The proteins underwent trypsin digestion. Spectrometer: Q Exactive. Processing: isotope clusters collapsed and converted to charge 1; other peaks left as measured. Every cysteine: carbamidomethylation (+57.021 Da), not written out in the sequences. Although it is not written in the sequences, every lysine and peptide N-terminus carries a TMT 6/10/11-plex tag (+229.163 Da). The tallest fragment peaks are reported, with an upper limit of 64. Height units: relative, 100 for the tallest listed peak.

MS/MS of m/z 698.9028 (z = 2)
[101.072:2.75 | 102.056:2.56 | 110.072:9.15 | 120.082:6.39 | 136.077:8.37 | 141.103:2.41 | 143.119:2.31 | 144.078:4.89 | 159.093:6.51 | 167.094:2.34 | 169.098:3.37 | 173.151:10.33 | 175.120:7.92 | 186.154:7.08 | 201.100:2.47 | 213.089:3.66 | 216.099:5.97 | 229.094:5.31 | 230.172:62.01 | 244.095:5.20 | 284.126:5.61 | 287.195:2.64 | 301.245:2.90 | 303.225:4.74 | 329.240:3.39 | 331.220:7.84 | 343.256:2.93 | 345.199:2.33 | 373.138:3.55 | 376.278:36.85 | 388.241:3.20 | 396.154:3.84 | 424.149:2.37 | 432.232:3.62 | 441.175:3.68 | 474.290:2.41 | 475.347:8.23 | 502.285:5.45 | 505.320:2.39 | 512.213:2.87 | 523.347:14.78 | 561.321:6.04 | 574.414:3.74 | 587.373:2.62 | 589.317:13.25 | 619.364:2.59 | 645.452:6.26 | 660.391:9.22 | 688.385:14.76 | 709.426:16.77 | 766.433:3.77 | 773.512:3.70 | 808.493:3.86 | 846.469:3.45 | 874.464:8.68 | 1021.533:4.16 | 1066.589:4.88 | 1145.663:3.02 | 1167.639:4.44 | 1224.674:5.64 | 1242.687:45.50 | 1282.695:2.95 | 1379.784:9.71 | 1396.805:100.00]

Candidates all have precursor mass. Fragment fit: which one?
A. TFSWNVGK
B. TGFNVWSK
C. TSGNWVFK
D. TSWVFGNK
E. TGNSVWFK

The answer is E, TGNSVWFK. Looking at matched b and y ions, we get 4 for A, 5 for B, 8 for C, 4 for D and 12 for E.

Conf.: very high
Peak annotations: 376.278 y1 +K | 523.347 y2 +F | 709.426 y3 +W | 808.493 y4 +V | 1066.589 y7 +GNS | 331.220 b1 +T | 388.241 b2 +G | 502.285 b3 +N | 589.317 b4 +S | 688.385 b5 +V | 874.464 b6 +W | 1021.533 b7 +F | 303.225 a1 | 474.290 a3 | 561.321 a4 | 660.391 a5 | 846.469 a6 | 1396.805 p | 120.082 imm(F) | 159.093 imm(W) | 230.172 tag ion